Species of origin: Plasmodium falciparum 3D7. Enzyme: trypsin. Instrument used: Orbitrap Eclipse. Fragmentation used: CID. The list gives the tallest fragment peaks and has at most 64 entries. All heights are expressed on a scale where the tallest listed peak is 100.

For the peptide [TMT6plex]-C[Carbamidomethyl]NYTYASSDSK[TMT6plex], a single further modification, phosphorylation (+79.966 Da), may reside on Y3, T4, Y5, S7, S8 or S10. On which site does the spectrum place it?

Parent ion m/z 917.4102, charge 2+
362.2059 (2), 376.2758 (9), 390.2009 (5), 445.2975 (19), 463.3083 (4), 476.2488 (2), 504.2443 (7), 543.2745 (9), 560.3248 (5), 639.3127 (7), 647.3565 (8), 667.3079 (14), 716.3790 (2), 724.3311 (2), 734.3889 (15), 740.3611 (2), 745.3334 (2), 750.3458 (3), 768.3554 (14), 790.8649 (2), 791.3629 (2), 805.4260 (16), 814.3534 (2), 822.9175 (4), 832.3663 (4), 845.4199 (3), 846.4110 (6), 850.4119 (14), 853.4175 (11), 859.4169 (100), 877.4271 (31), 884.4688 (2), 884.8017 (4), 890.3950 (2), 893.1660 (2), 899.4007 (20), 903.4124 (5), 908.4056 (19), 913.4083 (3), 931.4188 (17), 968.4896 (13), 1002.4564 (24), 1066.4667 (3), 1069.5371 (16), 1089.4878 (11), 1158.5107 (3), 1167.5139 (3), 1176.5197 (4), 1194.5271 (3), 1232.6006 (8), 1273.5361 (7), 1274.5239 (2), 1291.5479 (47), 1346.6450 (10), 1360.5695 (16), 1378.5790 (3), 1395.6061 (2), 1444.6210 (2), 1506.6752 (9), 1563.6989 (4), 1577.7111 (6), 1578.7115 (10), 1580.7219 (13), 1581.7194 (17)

It is on S10, making the peptide [TMT6plex]-C[Carbamidomethyl]NYTYASSDS[Phospho]K[TMT6plex]. The observation of y2 at 543.2745, b8 at 1176.5197 and b9 at 1291.5479 is consistent with S10 and inconsistent with S8. Checked against y2 at 543.2745, b7 at 1089.4878 and b9 at 1291.5479: S10 fits, no fit for S7. The site that agrees with b5 at 931.4188, b6 at 1002.4564 and b9 at 1291.5479 is S10 and not Y5.

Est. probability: 0.99
Identified fragments:
a1: 362.2059
y1: 376.2758
b1: 390.2009
y2-H3PO4: 445.2975
a2: 476.2488
b2: 504.2443
y2: 543.2745
y3-H3PO4: 560.3248
a3: 639.3127
y4-H3PO4: 647.3565
b3: 667.3079
y5-H3PO4: 734.3889
a4: 740.3611
y4: 745.3334
b4-H2O: 750.3458
b4: 768.3554
y6-H3PO4: 805.4260
y5-H2O: 814.3534
y5: 832.3663
precursor-H2O^2+: 908.4056
b5-H2O: 913.4083
b5: 931.4188
y7-H3PO4: 968.4896
b6: 1002.4564
y7: 1066.4667
y8-H3PO4: 1069.5371
b7: 1089.4878
b8-H2O: 1158.5107
y8: 1167.5139
b8: 1176.5197
y9-H3PO4: 1232.6006
b9-H2O: 1273.5361
b9-NH3: 1274.5239
b9: 1291.5479
y10-H3PO4: 1346.6450
b10-H3PO4: 1360.5695
y10: 1444.6210